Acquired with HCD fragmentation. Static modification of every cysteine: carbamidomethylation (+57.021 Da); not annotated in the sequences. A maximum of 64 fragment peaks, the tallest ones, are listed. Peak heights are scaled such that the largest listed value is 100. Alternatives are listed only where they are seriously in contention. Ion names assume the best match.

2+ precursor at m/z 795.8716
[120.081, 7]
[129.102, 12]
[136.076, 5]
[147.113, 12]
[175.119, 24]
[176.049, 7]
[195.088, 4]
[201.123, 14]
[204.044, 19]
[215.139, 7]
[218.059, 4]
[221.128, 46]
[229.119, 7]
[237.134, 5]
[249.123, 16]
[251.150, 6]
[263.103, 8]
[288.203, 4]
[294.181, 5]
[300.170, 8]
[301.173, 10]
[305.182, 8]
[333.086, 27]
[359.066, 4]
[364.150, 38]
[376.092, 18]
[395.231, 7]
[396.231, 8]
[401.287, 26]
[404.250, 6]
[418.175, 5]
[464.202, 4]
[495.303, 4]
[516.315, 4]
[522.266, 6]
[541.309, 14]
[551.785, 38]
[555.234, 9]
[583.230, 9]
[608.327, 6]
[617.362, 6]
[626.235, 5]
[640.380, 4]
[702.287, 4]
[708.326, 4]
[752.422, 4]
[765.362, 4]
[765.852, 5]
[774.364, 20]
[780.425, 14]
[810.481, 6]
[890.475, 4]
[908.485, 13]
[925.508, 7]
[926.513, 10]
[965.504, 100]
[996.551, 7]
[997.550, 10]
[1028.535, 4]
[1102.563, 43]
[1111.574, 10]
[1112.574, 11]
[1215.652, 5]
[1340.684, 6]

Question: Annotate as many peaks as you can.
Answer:
- y1, 175.119
- y2, 288.203
- y3, 401.287
- y4, 516.315
- y5, 617.362
- y6, 780.425
- y7, 908.485
- y8, 965.504
- y9, 1102.563
- y9++, 551.785
- y10, 1215.652
- y10++, 608.327
- b1, 204.044
- b3, 376.092
- b5, 626.235
- y7-H2O, 890.475
- a1, 176.049
- int. HG, 195.088
- int. DI-CO, 201.123
- int. DI, 229.119
- int. IH, 251.150
- imm. Y, 136.076

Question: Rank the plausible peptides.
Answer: [Carbamyl]-CGDIHGQYTDLLR
Confidence: very strong
Not ruled out: none found